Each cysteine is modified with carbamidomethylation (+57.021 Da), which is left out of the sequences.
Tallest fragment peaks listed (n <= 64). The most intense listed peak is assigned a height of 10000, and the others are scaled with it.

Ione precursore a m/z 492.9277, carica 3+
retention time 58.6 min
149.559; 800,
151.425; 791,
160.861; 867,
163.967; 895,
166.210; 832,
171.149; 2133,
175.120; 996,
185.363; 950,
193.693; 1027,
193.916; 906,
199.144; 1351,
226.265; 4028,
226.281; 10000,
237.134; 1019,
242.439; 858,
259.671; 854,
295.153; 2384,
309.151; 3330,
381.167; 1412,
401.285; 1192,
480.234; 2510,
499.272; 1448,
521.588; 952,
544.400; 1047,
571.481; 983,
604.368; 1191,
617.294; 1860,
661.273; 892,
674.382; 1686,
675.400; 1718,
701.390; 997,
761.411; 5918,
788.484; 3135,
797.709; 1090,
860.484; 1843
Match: HGWVHVSTGDLLR
How sure: 0.99
PTMs: none; Molecular formula: C66H101N21O18; Explained intensity: 35%; Bond coverage: 7 of 12; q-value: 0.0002; Protein's organism: Chlamydomonas reinhardtii; Observed mass: 1475.761 Da; Residues the ladder does not order: H1-W3, T8-D10
Interpreted peaks: y1 175.120 | y3 401.285 | y6 674.382 | y7 761.411 | y8 860.484 | y9^2+ 499.272 | b3 381.167 | b4 480.234 | b5 617.294 | b5^2+ 309.151

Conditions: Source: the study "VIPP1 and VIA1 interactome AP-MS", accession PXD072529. Species listed for the study: Synechocystis sp. PCC 6803 and Chlamydomonas reinhardtii. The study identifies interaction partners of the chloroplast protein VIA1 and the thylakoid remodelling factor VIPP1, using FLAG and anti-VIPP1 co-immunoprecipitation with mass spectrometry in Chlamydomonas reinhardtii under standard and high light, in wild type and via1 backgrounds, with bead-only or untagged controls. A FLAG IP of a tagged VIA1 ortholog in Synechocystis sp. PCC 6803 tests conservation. Sample conditions: extract: co-immunoprecipitation eluate, in-gel trypsin digest. Enzymatic digestion was performed using trypsin. MS2 fragmentation method: HCD.